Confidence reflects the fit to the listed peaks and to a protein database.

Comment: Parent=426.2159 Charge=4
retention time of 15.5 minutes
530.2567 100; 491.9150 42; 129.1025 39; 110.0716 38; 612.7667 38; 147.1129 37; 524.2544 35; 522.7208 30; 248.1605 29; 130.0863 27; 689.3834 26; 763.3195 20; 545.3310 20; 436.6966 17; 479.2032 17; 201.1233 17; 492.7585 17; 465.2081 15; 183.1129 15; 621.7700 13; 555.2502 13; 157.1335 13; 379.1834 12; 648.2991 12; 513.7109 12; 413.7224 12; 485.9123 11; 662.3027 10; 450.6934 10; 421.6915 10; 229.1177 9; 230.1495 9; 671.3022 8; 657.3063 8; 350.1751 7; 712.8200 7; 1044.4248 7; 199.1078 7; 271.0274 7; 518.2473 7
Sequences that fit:
* LDSSRETSHGSPTVTK (90%)
PTMs: none; Elemental formula: C69H116N22O28; Matched intensity: 54%; Cleavages seen: 7 of 15; Source protein: Nuclear receptor coactivator 7 (NCOA7, Q8NI08); Organism: Homo sapiens
Explained peaks:
- y1 +K, 147.1129
- y2 +T, 248.1605
- y5 +PTV, 545.3310
- y7 +GS, 689.3834
- y8++ +H, 413.7224
- y14+++, 491.9150
- y15+++ +D, 530.2567
- b2 +LD, 229.1177
- y1-H2O, 129.1025
- y1-NH3, 130.0863
- y2-H2O, 230.1495
- b6-NH3, 671.3022
- a2, 201.1233
- internal-PT, 199.1078
- imm H, 110.0716

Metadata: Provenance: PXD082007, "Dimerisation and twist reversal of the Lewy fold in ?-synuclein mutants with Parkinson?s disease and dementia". The material is from Homo sapiens. Experimental condition: material: brain; extract: sarkosyl-insoluble fraction; method: label-free LC-MS/MS, Q Exactive Plus. The enzyme used for digestion was trypsin. How were the ions fragmented? By HCD.